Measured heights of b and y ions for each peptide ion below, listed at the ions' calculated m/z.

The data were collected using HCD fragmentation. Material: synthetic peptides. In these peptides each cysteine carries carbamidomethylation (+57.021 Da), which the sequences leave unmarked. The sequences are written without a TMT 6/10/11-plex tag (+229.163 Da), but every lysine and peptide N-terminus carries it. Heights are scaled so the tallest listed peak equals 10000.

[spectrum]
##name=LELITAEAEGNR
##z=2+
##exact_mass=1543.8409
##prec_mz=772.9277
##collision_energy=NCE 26
# m/z|int|annotation
175.119|3899|y(1)
343.254|8799|b(1)
346.183|10000|y(3)
373.675|600|y(7) 2+
472.297|9600|b(2)
475.226|1100|y(4)
546.263|8799|y(5)
585.381|7202|b(3)
675.306|1899|y(6)
698.465|8799|b(4)
746.343|2600|y(7)
799.513|2600|b(5)
847.390|8901|y(8)
870.550|3401|b(6)
960.474|6499|y(9)
999.592|9702|b(7)
1070.630|2800|b(8)
1073.559|7598|y(10)
1199.672|9702|b(9)
1202.601|9800|y(11)
1256.694|1300|b(10)
1370.736|2800|b(11)

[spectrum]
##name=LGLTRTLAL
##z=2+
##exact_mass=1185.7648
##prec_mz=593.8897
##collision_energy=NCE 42
# m/z|int|annotation
132.102|4399|y(1)
203.139|5498|y(2)
316.223|200|y(3)
343.254|6899|b(1)
385.758|7700|b(5) 2+
400.276|6401|b(2)
436.282|2900|b(6) 2+
492.824|2300|b(7) 2+
513.360|10000|b(3)
528.342|2800|b(8) 2+
573.372|1300|y(5)
614.407|4399|b(4)
674.420|1300|y(6)
770.509|100|b(5)
787.504|600|y(7)
844.525|6001|y(8)
871.556|500|b(6)
984.640|500|b(7)

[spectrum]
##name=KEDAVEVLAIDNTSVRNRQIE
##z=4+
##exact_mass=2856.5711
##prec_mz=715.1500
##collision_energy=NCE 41
# m/z|int|annotation
148.060|600|y(1)
261.145|200|y(2)
294.218|400|b(1) 2+
358.739|800|b(2) 2+
416.252|8701|b(3) 2+
451.771|2300|b(4) 2+
501.305|2200|b(5) 2+
545.304|300|y(4)
565.827|10000|b(6) 2+
587.428|300|b(1)
608.823|4600|y(10) 2+
615.361|6899|b(7) 2+
659.347|800|y(5)
666.337|400|y(11) 2+
671.903|4199|b(8) 2+
707.421|1899|b(9) 2+
722.879|300|y(12) 2+
758.397|1100|y(13) 2+
814.939|700|y(14) 2+
815.448|700|y(6)
821.477|400|b(11) 2+
831.498|500|b(3)
864.474|700|y(15) 2+
928.995|700|y(16) 2+
1001.603|300|b(5)
1014.048|1100|y(18) 2+
1071.561|400|y(19) 2+
1130.646|500|b(6)

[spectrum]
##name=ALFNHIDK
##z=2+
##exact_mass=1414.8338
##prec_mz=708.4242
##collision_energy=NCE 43
# m/z|int|annotation
301.207|9902|b(1)
376.276|10000|y(1)
414.291|5898|b(2)
491.303|5098|y(2)
561.360|3799|b(3)
604.387|2700|y(3)
675.403|5200|b(4)
741.446|1700|y(4)
812.462|2900|b(5)
855.489|1100|y(5)
925.546|700|b(6)
1002.557|600|y(6)
1040.573|800|b(7)

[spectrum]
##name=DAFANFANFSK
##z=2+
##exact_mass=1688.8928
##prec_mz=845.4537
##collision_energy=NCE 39
# m/z|int|annotation
345.197|10000|b(1)
376.276|4700|y(1)
416.234|7900|b(2)
463.308|4099|y(2)
563.303|6401|b(3)
564.306|900|y(8) 2+
610.376|2700|y(3)
634.340|4199|b(4)
724.419|2400|y(4)
748.383|5298|b(5)
795.456|1899|y(5)
895.451|2200|b(6)
942.525|1000|y(6)
966.488|1500|b(7)
1056.568|800|y(7)
1080.531|1100|b(8)
1127.605|700|y(8)
1227.600|300|b(9)
1274.673|400|y(9)
1314.632|200|b(10)
1345.710|400|y(10)

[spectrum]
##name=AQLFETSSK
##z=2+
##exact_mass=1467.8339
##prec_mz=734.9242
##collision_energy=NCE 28
# m/z|int|annotation
301.207|8901|b(1)
376.276|3701|y(1)
429.266|10000|b(2)
463.308|3401|y(2)
542.350|8198|b(3)
550.340|3899|y(3)
584.824|400|y(8) 2+
651.387|7900|y(4)
689.418|5200|b(4)
780.430|5200|y(5)
818.461|5098|b(5)
919.509|1801|b(6)
927.498|5898|y(6)
1006.541|1000|b(7)
1040.583|3101|y(7)
1093.573|800|b(8)
1168.641|3401|y(8)

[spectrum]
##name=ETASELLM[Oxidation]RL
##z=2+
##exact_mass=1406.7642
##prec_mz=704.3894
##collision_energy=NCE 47
# m/z|int|annotation
132.102|100|y(1)
288.203|1500|y(2)
359.213|4099|b(1)
460.260|2200|b(2)
531.298|2600|b(3)
548.323|200|y(4)
618.330|3501|b(4)
747.372|10000|b(5)
860.456|3701|b(6)
973.540|600|b(7)